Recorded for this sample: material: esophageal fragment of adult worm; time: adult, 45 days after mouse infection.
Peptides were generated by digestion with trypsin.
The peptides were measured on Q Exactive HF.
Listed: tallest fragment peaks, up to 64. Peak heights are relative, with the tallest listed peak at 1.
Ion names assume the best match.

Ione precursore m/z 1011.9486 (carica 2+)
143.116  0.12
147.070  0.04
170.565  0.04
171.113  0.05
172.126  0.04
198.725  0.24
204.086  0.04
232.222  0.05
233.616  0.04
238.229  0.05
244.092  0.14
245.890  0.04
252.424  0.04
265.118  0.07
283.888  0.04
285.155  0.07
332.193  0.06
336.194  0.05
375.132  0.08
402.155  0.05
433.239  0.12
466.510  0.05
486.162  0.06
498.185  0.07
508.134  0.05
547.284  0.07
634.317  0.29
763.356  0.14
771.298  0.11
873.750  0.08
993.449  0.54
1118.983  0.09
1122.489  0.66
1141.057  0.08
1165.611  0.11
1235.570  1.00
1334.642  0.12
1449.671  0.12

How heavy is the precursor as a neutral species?
The value is 2021.883 Da, the product of (m/z − 1.00728) and 2.

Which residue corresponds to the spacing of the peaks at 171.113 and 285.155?
The step is 114.042; asparagine (N) has residue mass 114.043 and matches it.

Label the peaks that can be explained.
332.193 = y4, 433.239 = y5 +T, 547.284 = y6 +N, 634.317 = y7 +S, 763.356 = y8 +E, 993.449 = y10 +TE, 1122.489 = y11 +E, 1235.570 = y12 +I, 1334.642 = y13 +V, 1449.671 = y14 +D, 171.113 = b2 +GI, 285.155 = b3 +N, 771.298 = b7-NH3, 143.116 = a2, 244.092 = NE internal, 375.132 = C(cam)DV internal

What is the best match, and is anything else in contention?
1. GINEC(cam)DVIETEESNTGGAK 0.99